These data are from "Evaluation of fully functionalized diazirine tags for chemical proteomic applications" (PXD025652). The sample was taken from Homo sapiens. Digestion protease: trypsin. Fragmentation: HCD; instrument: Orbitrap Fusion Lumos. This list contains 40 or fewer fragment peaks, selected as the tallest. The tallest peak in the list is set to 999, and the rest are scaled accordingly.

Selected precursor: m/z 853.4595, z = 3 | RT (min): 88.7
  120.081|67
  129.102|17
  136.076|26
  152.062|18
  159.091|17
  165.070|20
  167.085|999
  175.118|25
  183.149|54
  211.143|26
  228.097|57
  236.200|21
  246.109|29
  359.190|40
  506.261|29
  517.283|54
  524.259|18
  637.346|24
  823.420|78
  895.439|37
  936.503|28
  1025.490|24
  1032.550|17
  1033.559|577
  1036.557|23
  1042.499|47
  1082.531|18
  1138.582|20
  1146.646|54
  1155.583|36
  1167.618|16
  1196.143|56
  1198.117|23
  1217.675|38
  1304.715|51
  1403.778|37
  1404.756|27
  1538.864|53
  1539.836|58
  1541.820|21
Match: SSALFFGNAFIVSAIPIWLYWR [0.99]
Mods: none
Elemental formula: C128H180N28O28
Theoretical neutral mass: 2557.3522 Da
Mass error: +1.8 ppm
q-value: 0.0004
Protein match: Translocon-associated protein subunit gamma (SSR3, Q9UNL2)
Species: Homo sapiens
What each peak is:
y1+	175.118
y3+	524.259
y4+	637.346
y5+	823.420
y6+	936.503
y7+	1033.559
y7++	517.283
y8+	1146.646
y9+	1217.675
y10+	1304.715
y11+	1403.778
b3+	246.109
b4+	359.190
b5+	506.261
b9+	895.439
b10+	1042.499
b11+	1155.583
b3-H2O+	228.097
IP-CO internal	183.149
IP internal	211.143
imm. F	120.081
imm. Y	136.076
imm. W	159.091